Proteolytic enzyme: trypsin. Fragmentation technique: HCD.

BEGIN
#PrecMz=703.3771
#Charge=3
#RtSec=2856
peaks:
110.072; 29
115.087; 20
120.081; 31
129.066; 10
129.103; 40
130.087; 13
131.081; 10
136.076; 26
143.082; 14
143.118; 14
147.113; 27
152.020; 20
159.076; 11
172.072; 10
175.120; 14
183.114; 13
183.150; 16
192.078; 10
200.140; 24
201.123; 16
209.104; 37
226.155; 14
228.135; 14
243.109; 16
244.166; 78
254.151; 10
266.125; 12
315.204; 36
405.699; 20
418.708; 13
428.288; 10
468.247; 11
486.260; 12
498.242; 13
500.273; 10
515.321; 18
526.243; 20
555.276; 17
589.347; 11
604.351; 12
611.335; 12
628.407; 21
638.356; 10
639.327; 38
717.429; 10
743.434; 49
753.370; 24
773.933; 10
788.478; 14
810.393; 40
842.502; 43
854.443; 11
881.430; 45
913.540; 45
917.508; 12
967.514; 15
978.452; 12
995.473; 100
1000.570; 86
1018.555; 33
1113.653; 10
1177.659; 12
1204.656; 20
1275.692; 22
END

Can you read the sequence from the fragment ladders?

In neutral form, the 3+ precursor at m/z 703.3771 has a mass of 2107.109 Da.

Start at 19.018 (water plus a proton) and follow the y series from the C-terminus:
y1 147.113: +128.095 = K
y2 244.166: +97.053 = P
y3 315.204: +71.038 = A
y4 428.288: +113.084 = L/I
y5 515.321: +87.033 = S
y6 628.407: +113.086 = L/I
y7 743.434: +115.027 = D
y8 842.502: +99.068 = V
y9 913.540: +71.038 = A
y10 1000.570: +87.030 = S
y11 1113.653: +113.083 = L/I
The last y ion falls 994.46 short of MH+, which corresponds to residues left unassigned

b series | from N-terminus | start H+ (1.007):
b2 209.104: +208.097 = tentatively A + H, order unknown
b3 266.125: +57.021 = G
b5 526.243: +260.118 = tentatively L/I + M(+15.99), or P + Y, order unknown
b6 639.327: +113.084 = L/I
b7 753.370: +114.043 = N
b8 810.393: +57.023 = G
b9 881.430: +71.037 = A
b10 995.473: +114.043 = N

The steps fix <gap 208.097>G<gap 260.118>LNGANLSAVDLSLAPK, where a mass stands for residues that they leave open. Any L could be I.

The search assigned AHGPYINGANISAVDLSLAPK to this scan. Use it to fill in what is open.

208.097: AH, 208.096 by calculation
260.118: PY, 260.116 by calculation
Calculated mass 2107.106 Da; observed 2107.109 Da.

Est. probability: 99%
Identified fragments: {"y1": 147.113, "y2": 244.166, "y3": 315.204, "y4": 428.288, "y5": 515.321, "y6": 628.407, "y7": 743.434, "y8": 842.502, "y9": 913.540, "y10": 1000.570, "y11": 1113.653, "b2": 209.104, "b3": 266.125, "b5": 526.243, "b6": 639.327, "b7": 753.370, "b8": 810.393, "b8++": 405.699, "b9": 881.430, "b10": 995.473, "b10++": 498.242, "y1-H2O": 129.103, "y1-NH3": 130.087, "y2-H2O": 226.155, "b10-NH3": 978.452, "a6": 611.335, "int GA": 129.066, "int SA-CO": 131.081, "int SA": 159.076, "int NG": 172.072, "int IS-H2O": 183.114, "int IN-CO": 200.140, "int IS": 201.123, "int IN": 228.135, "int NGA": 243.109, "H immonium": 110.072, "Y immonium": 136.076}